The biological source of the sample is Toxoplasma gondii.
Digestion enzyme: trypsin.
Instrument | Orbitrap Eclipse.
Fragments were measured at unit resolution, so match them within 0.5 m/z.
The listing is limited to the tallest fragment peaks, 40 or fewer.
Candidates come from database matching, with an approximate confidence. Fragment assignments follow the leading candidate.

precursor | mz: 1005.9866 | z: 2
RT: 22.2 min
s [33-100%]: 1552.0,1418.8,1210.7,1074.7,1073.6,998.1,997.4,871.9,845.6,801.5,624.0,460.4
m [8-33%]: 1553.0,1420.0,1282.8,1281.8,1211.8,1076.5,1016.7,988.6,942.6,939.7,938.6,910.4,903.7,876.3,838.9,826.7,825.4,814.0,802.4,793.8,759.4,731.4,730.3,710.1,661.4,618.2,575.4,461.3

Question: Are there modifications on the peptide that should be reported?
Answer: None to report.

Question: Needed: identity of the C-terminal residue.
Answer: R, that is, arginine.

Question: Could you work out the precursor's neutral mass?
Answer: By the relation M = (m/z − 1.00728) × 2, M is 2009.959 Da.

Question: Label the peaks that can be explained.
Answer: y4 (460.4) | y4 M+1 (461.3) | y5 or b6-H2O (575.4) | y14^2 or b15-H2O^2 (710.1) | b7 (730.3) | y15^2 (759.4) | b8 (801.5) | b8 M+1 (802.4) | y17^2 (838.9) | b9 (938.6) | y9-NH3 (942.6) | parent-H2O^2 (997.4) | y10 (1016.7) | y11 (1073.6) | y11 M+1 (1074.7) | y12 (1210.7) | y12 M+1 (1211.8) | y13 (1281.8) | y13 M+1 (1282.8) | y14 (1418.8) | y14 M+1 (1420.0) | b16 (1552.0) | b16 M+1 (1553.0)

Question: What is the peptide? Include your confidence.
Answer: STFTGVHAHGGPSTVDTPSR
Confidence: confident, 99%

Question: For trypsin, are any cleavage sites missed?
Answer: No missed cleavages.